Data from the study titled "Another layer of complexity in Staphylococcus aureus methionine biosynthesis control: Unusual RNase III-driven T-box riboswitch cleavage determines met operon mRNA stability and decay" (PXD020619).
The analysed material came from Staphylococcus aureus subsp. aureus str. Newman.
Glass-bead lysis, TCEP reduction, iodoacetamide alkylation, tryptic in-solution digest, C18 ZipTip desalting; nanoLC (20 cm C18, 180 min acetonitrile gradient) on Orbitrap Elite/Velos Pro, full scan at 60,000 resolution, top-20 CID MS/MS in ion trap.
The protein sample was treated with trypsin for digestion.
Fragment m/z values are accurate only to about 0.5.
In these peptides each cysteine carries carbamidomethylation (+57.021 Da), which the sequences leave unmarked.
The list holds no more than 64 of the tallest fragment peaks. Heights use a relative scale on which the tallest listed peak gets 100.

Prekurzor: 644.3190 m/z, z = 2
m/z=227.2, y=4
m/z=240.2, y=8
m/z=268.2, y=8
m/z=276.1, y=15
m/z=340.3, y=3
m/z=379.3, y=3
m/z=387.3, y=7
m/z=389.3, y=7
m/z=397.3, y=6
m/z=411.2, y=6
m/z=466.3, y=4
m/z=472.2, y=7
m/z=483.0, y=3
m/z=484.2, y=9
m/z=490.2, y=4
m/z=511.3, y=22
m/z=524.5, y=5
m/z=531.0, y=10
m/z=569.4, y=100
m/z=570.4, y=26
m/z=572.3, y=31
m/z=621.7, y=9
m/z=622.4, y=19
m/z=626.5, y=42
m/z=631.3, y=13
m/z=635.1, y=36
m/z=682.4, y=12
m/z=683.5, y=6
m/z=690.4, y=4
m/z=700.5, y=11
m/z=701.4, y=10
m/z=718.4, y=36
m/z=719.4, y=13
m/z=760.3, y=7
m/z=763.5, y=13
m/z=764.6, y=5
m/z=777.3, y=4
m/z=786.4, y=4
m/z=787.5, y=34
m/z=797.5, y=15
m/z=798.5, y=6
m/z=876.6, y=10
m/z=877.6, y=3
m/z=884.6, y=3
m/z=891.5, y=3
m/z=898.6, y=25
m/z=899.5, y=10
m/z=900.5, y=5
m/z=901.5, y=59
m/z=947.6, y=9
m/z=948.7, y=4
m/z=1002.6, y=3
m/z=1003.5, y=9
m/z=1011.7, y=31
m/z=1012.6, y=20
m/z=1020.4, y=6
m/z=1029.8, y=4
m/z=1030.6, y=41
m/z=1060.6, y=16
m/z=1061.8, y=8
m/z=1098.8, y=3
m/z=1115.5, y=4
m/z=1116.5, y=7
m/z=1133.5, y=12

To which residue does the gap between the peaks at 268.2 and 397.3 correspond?
The residue matching the gap of 129.1 is glutamate (E), residue mass 129.0.

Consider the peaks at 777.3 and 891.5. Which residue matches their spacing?
The match is asparagine (N): gap 114.2, residue mass 114.0.

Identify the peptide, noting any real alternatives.
GSIENFENELK(+8)
Confidence: 0.99

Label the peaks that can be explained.
ion	m/z
y2	268.2
y3	397.3
y4	511.3
y6	787.5
y7	901.5
y8	1030.6
y9 2+	572.3
b4	387.3
b7	777.3
b8	891.5
b9	1020.4
b10	1133.5
y3-H2O	379.3
y5-H2O	622.4
b3-H2O	240.2
b5-NH3	484.2
b6-NH3	631.3
b7-NH3	760.3
b9-H2O	1002.6
b9-NH3	1003.5
b10-H2O	1115.5
b10-NH3	1116.5
p-H2O 2+	635.1

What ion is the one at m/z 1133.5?
Ion b10 is the peak at m/z 1133.5: the first 10 residues (GSIENFENEL), charge 1+.

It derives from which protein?
Homoserine dehydrogenase (metL, A0A0H3K8E1), residues 366 to 376.